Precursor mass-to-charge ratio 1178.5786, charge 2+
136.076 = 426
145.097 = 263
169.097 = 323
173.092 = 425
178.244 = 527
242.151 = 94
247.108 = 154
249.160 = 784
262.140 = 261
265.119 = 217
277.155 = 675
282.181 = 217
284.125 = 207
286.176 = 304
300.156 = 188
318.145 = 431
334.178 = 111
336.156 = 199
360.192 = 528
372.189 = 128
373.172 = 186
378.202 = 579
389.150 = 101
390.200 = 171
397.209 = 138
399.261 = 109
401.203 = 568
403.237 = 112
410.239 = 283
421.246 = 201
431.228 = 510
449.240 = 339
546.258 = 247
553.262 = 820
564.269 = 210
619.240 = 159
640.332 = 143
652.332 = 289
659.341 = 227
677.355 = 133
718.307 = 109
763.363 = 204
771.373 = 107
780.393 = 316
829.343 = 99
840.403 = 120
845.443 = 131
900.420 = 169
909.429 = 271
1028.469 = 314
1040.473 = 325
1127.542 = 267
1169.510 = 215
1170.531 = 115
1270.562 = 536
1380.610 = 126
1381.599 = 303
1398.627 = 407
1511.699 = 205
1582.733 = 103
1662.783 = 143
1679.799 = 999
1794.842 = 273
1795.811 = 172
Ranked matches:
- IYTALDPAIQTEMEQVYQDK (confidence 0.99)
Modifications: none
Chemical formula: C104H162N24O36S
Mass error: +5.2 ppm
Share of listed intensity explained: 84%
Observed mass: 2355.143 Da
Order taken from the database: I1-Y2, D19-K20
Marked peaks:
136.076 = 426 <immonium Y>
145.097 = 263 <int TA-CO>
169.097 = 323 <int PA>
173.092 = 425 <int TA>
178.244 = 527 <unassigned>
242.151 = 94 <int IQ>
247.108 = 154 <int YT-H2O>
249.160 = 784 <a_2>
262.140 = 261 <y_2>
265.119 = 217 <int YT>
277.155 = 675 <b_2>
282.181 = 217 <int PAI>
284.125 = 207 <int DPA>
286.176 = 304 <int TAL>
300.156 = 188 <int ALD>
318.145 = 431 <int YTA-H2O>
334.178 = 111 <unassigned>
336.156 = 199 <int YTA>
360.192 = 528 <b_3-H2O>
372.189 = 128 <y_3-H2O>
373.172 = 186 <y_3-NH3>
378.202 = 579 <b_3>
389.150 = 101 <int MEQ>
390.200 = 171 <y_3>
397.209 = 138 <int ALDP>
399.261 = 109 <unassigned>
401.203 = 568 <int TALD>
403.237 = 112 <unassigned>
410.239 = 283 <int PAIQ>
421.246 = 201 <a_4>
431.228 = 510 <b_4-H2O>
449.240 = 339 <b_4>
546.258 = 247 <unassigned>
553.262 = 820 <y_4>
564.269 = 210 <unassigned>
619.240 = 159 <unassigned>
640.332 = 143 <int PAIQTE>
652.332 = 289 <y_5>
659.341 = 227 <b_6-H2O>
677.355 = 133 <b_6>
718.307 = 109 <unassigned>
763.363 = 204 <y_6-NH3>
771.373 = 107 <unassigned>
780.393 = 316 <y_6>
829.343 = 99 <unassigned>
840.403 = 120 <y_14^2+>
845.443 = 131 <b_8>
900.420 = 169 <unassigned>
909.429 = 271 <y_7>
1028.469 = 314 <unassigned>
1040.473 = 325 <y_8>
1127.542 = 267 <unassigned>
1169.510 = 215 <y_9>
1170.531 = 115 <unassigned>
1270.562 = 536 <y_10>
1380.610 = 126 <y_11-H2O>
1381.599 = 303 <y_11-NH3>
1398.627 = 407 <y_11>
1511.699 = 205 <y_12>
1582.733 = 103 <y_13>
1662.783 = 143 <y_14-NH3>
1679.799 = 999 <y_14>
1794.842 = 273 <y_15>
1795.811 = 172 <unassigned>

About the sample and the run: Source organism: Moorella thermoacetica ATCC 39073. The sample: strain: ATCC 39073. The protease used was trypsin. Instrument and fragmentation method: Orbitrap Fusion Lumos, HCD.